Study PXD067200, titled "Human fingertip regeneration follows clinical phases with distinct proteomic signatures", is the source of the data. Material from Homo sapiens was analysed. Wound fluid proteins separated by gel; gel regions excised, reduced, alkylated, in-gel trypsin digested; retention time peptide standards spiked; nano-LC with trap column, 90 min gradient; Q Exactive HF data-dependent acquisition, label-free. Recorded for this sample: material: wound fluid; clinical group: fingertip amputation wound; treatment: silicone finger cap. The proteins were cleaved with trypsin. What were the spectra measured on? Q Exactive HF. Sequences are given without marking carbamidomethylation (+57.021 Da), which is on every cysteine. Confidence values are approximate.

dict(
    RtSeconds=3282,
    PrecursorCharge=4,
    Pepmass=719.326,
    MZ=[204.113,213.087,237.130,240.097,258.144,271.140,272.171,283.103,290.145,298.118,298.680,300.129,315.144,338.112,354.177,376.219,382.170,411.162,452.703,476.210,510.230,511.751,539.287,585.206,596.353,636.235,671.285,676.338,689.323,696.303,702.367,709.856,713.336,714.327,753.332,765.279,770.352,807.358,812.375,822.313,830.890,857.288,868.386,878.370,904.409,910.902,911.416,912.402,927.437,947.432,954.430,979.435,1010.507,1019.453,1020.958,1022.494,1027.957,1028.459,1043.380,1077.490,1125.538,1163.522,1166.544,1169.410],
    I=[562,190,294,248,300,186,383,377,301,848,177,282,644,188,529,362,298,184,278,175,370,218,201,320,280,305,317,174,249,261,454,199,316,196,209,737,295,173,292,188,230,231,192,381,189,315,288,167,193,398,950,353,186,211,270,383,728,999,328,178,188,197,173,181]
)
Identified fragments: no assignments
Peptide: not identified
Neutral mass: 2873.275 Da